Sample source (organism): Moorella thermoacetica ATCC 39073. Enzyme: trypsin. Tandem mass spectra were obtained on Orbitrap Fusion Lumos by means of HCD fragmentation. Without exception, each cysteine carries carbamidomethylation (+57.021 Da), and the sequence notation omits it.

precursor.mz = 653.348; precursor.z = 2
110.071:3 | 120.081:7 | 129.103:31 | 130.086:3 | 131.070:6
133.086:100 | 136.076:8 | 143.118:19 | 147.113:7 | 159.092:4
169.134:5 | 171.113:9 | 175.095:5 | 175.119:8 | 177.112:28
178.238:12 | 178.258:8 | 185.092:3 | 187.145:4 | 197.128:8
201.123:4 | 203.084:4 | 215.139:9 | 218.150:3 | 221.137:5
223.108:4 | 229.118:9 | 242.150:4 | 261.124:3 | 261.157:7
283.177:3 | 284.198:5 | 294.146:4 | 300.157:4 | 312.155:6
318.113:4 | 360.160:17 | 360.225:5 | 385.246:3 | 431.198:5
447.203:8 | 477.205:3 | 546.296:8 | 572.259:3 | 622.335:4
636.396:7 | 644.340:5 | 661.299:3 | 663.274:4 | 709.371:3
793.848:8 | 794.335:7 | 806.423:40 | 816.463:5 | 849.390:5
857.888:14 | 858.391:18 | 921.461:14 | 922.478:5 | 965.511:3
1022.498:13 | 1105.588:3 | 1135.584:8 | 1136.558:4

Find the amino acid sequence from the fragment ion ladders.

The precursor at m/z 653.348 with charge 2+ has a neutral mass of 1304.681 Da.

Take water plus a proton (19.018) as the start and read the y series from the C-terminus:
y1 147.113: +128.095 = K
y2 261.157: +114.044 = N
y3 360.225: +99.068 = V
y5 709.371: +349.146 = a gap, perhaps W + Y
y6 806.423: +97.052 = P
y8 1022.498: +216.075 = a gap, perhaps D + T, or E + S
y9 1135.584: +113.086 = L/I
What is left from the last y ion to MH+: 170.10 = a gap, perhaps A + V, or G + L/I

From a start of one proton (1.007), the b ions read from the N-terminal end:
b2 171.113: +170.106 = a gap, perhaps A + V, or G + L/I
b3 284.198: +113.085 = L/I
b4 385.246: +101.048 = T

Joining the ladders at b 385.246 and y 806.423: 115.03 = D

Partial sequence: <170.106>LTDP<349.146>VNK. Read L as L or I.

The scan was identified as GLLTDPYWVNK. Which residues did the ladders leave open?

- GL: calculated 170.106, observed 170.106
- YW: calculated 349.143, observed 349.146
Its calculated mass is 1304.676 Da, and the precursor gives 1304.681.

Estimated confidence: 99%
Ions assigned: 806.423: y6, 129.103: y1-H2O, 143.118: a2, 1022.498: y8, 171.113: b2, 136.076: Imm-Y, 1135.584: y9, 447.203: int. PYW, 261.157: y2, 147.113: y1, 284.198: b3, 360.225: y3, 644.340: precursor-H2O^2, 159.092: Imm-W, 130.086: y1-NH3, 709.371: y5, 385.246: b4